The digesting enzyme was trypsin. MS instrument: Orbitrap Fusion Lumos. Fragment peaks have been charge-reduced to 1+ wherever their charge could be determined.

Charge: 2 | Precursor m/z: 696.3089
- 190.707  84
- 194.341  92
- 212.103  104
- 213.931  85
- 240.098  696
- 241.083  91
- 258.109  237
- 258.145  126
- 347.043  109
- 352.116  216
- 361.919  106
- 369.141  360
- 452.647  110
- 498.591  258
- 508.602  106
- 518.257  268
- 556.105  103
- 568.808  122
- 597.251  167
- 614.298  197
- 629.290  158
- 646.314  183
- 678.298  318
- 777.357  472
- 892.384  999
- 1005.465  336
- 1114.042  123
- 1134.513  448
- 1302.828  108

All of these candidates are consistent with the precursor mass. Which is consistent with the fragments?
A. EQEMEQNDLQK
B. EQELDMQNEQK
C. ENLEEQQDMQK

B
Per candidate, the matched b and y ions number 3 for A, 7 for B and 1 for C.

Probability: 99%
Annotated peaks: {"892.384": "y7+", "240.098": "b2-H2O+", "777.357": "y6+", "1134.513": "y9+", "369.141": "b3-H2O+", "1005.465": "y8+", "518.257": "y4+", "258.109": "b2+", "646.314": "y5+", "597.251": "b5-H2O+", "629.290": "y5-NH3+", "258.145": "y2-NH3+", "241.083": "b2-NH3+"}